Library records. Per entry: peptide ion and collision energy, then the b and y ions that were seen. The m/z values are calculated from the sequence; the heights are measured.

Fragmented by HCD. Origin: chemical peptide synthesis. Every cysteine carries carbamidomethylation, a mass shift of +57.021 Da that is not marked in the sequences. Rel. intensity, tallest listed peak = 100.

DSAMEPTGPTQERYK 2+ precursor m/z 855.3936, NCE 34
147.113 <5> <y(1)>
203.066 <9> <b(2)>
274.103 <61> <b(3)>
310.176 <3> <y(2)>
405.144 <20> <b(4)>
461.243 <5> <y(7)++>
466.277 <11> <y(3)>
489.754 <12> <y(8)++>
534.186 <8> <b(5)>
540.278 <10> <y(9)++>
588.804 <65> <y(10)++>
595.320 <8> <y(4)>
653.325 <6> <y(11)++>
718.846 <3> <y(12)++>
723.378 <6> <y(5)>
754.364 <2> <y(13)++>
797.880 <3> <y(14)++>
824.426 <3> <y(6)>
921.479 <18> <y(7)>
978.500 <27> <y(8)>
1079.548 <14> <y(9)>
1176.601 <100> <y(10)>
1305.643 <12> <y(11)>
1436.684 <2> <y(12)>

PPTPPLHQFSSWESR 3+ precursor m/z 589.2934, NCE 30
175.119 <3> <y(1)>
195.113 <5> <b(2)>
262.151 <19> <y(2)>
296.160 <8> <b(3)>
370.708 <13> <b(7)++>
391.194 <6> <y(3)>
393.213 <1> <b(4)>
434.737 <31> <b(8)++>
508.272 <6> <b(9)++>
551.788 <3> <b(10)++>
577.273 <7> <y(4)>
582.265 <8> <y(9)++>
603.350 <24> <b(6)>
664.305 <13> <y(5)>
687.333 <13> <y(11)++>
688.343 <3> <b(12)++>
735.860 <100> <y(12)++>
740.409 <18> <b(7)>
751.337 <30> <y(6)>
786.384 <12> <y(13)++>
834.910 <11> <y(14)++>
898.405 <38> <y(7)>
1026.464 <18> <y(8)>
1163.523 <3> <y(9)>
1373.660 <3> <y(11)>

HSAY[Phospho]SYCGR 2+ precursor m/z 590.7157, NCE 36
175.119 <16> <y(1)>
225.098 <52> <b(2)>
232.140 <15> <y(2)>
278.121 <2> <y(4)++>
296.135 <4> <b(3)>
392.171 <13> <y(3)>
539.165 <5> <b(4)>
555.234 <8> <y(4)>
626.197 <2> <b(5)>
642.266 <18> <y(5)>
789.260 <2> <b(6)>
885.296 <23> <y(6)>
949.291 <2> <b(7)>
956.333 <58> <y(7)>
1043.365 <100> <y(8)>

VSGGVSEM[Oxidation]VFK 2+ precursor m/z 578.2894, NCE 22
147.113 <11> <y(1)>
187.108 <64> <b(2)>
244.129 <3> <b(3)>
294.181 <12> <y(2)>
301.151 <36> <b(4)>
393.250 <4> <y(3)>
400.219 <32> <b(5)>
428.218 <3> <y(7)++>
456.728 <3> <y(8)++>
485.239 <23> <y(9)++>
487.251 <2> <b(6)>
528.755 <44> <y(10)++>
540.285 <6> <y(4)>
616.294 <1> <b(7)>
669.328 <12> <y(5)>
756.360 <100> <y(6)>
763.329 <3> <b(8)>
855.428 <14> <y(7)>
862.398 <6> <b(9)>
912.450 <16> <y(8)>
969.471 <95> <y(9)>
1009.466 <5> <b(10)>
1056.503 <49> <y(10)>

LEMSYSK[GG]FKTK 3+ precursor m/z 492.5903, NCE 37
147.113 <35> <y(1)>
243.134 <69> <b(2)>
248.160 <56> <y(2)>
376.255 <26> <y(3)>
426.751 <19> <y(6)++>
508.282 <19> <y(7)++>
523.324 <46> <y(4)>
551.798 <37> <y(8)++>
617.318 <15> <y(9)++>
765.462 <34> <y(5)>
852.494 <100> <y(6)>
1015.557 <38> <y(7)>
1102.589 <57> <y(8)>

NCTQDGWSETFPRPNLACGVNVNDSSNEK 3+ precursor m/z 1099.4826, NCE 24
147.113 <3> <y(1)>
275.081 <51> <b(2)>
276.155 <3> <y(2)>
376.129 <13> <b(3)>
477.230 <3> <y(4)>
504.187 <8> <b(4)>
564.262 <10> <y(5)>
619.214 <13> <b(5)>
661.786 <3> <y(12)++>
679.289 <5> <y(6)>
793.332 <10> <y(7)>
859.394 <5> <y(16)++>
862.315 <8> <b(7)>
892.401 <5> <y(8)>
937.445 <3> <y(17)++>
985.971 <79> <y(18)++>
1006.444 <15> <y(9)>
1059.505 <33> <y(19)++>
1110.029 <36> <y(20)++>
1146.002 <3> <b(20)++>
1162.533 <5> <y(11)>
1174.550 <23> <y(21)++>
1179.437 <3> <b(10)>
1218.066 <100> <y(22)++>
1311.106 <23> <y(23)++>
1322.564 <8> <y(12)>
1326.505 <5> <b(11)>
1339.617 <49> <y(24)++>
1393.601 <5> <y(13)>
1397.130 <38> <y(25)++>
1461.160 <21> <y(26)++>
1511.683 <28> <y(27)++>
1591.699 <3> <y(28)++>

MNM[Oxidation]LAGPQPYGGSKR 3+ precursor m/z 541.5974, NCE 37
175.119 <12> <y(1)>
246.091 <11> <b(2)>
252.648 <2> <y(5)++>
303.214 <1> <y(2)>
334.180 <1> <y(6)++>
382.706 <11> <y(7)++>
390.246 <2> <y(3)>
393.126 <12> <b(3)>
447.267 <3> <y(4)>
495.262 <4> <y(9)++>
504.289 <34> <y(5)>
506.210 <4> <b(4)>
523.773 <5> <y(10)++>
559.291 <4> <y(11)++>
577.247 <3> <b(5)>
634.269 <11> <b(6)>
667.352 <25> <y(6)>
764.405 <100> <y(7)>
859.380 <1> <b(8)>
892.464 <4> <y(8)>
989.516 <3> <y(9)>
1046.538 <5> <y(10)>
1117.575 <3> <y(11)>

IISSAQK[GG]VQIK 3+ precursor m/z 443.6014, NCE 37
147.113 <95> <y(1)>
227.175 <38> <b(2)>
244.166 <5> <y(4)++>
260.197 <74> <y(2)>
314.207 <12> <b(3)>
388.255 <59> <y(3)>
464.782 <8> <y(7)++>
487.324 <100> <y(4)>
729.462 <91> <y(5)>
857.520 <31> <y(6)>
928.557 <34> <y(7)>
1015.589 <16> <y(8)>
1102.621 <17> <y(9)>

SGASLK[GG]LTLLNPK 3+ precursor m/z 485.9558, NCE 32
145.061 <56> <b(2)>
147.113 <10> <y(1)>
216.098 <27> <b(3)>
244.166 <100> <y(2)>
292.692 <2> <y(5)++>
303.130 <15> <b(4)>
329.680 <3> <b(6)++>
343.216 <1> <y(6)++>
358.208 <43> <y(3)>
416.214 <12> <b(5)>
436.745 <2> <b(8)++>
471.293 <65> <y(4)>
520.827 <12> <y(8)++>
577.369 <6> <y(9)++>
584.377 <69> <y(5)>
620.885 <2> <y(10)++>
656.403 <4> <y(11)++>
658.352 <24> <b(6)>
685.424 <93> <y(6)>
771.436 <8> <b(7)>
798.508 <46> <y(7)>
872.484 <5> <b(8)>
1040.646 <7> <y(8)>
1153.730 <1> <y(9)>

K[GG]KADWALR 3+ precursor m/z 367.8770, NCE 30
175.119 <43> <y(1)>
180.124 <2> <y(3)++>
288.203 <72> <y(2)>
359.240 <100> <y(3)>
371.240 <2> <b(2)>
372.195 <3> <b(5)++>
442.277 <4> <b(3)>
545.319 <35> <y(4)>
557.304 <20> <b(4)>
660.346 <12> <y(5)>
731.383 <20> <y(6)>
743.383 <4> <b(5)>
859.478 <7> <y(7)>

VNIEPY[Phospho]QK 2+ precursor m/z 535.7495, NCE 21
147.113 <1> <y(1)>
214.119 <68> <b(2)>
327.203 <28> <b(3)>
429.194 <13> <y(6)++>
456.245 <26> <b(4)>
486.215 <13> <y(7)++>
615.254 <100> <y(4)>
744.296 <32> <y(5)>
857.380 <55> <y(6)>
971.423 <8> <y(7)>

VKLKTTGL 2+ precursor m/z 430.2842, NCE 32
132.102 <18> <y(1)>
189.123 <15> <y(2)>
228.171 <12> <b(2)>
290.171 <5> <y(3)>
341.255 <4> <b(3)>
380.750 <41> <y(7)++>
391.219 <15> <y(4)>
469.350 <2> <b(4)>
519.314 <35> <y(5)>
632.398 <100> <y(6)>
671.445 <1> <b(6)>
728.466 <4> <b(7)>
760.493 <37> <y(7)>